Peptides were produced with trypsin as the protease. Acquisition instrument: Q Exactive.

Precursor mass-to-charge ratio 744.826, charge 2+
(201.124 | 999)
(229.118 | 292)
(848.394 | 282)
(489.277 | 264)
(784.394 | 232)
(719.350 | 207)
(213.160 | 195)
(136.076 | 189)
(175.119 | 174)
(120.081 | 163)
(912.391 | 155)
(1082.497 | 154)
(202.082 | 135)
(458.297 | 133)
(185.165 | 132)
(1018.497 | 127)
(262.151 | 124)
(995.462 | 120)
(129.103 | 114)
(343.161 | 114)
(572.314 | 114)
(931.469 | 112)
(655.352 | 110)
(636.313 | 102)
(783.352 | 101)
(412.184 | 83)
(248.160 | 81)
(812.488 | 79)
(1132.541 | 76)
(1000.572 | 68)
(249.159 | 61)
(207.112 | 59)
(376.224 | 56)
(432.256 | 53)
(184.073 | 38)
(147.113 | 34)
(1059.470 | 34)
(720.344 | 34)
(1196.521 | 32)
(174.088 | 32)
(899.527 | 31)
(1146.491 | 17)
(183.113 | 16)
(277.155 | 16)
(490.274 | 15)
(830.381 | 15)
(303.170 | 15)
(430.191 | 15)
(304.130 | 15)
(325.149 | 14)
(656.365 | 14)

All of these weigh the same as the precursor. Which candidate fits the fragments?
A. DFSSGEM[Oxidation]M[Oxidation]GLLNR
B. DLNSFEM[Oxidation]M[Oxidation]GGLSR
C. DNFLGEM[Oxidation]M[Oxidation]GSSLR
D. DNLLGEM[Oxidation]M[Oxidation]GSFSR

B fits best.

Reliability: near certain, 99%
Peak labels:
- a2, 201.12
- b2, 229.12
- y8-CH4SO, 848.39
- y5, 489.28
- y7-CH4SO, 719.35
- y1, 175.12
- imm(F), 120.08
- y8, 912.39
- y10-CH4SO, 1082.50
- int NS, 202.08
- y2, 262.15
- y9-CH4SO, 995.46
- b3, 343.16
- y6-CH4SO, 572.31
- y6, 636.31
- y7, 783.35
- b4-H2O, 412.18
- y4, 432.26
- int NS-H2O, 184.07
- int NS-CO, 174.09
- y10, 1146.49
- b4, 430.19
- b3-H2O, 325.15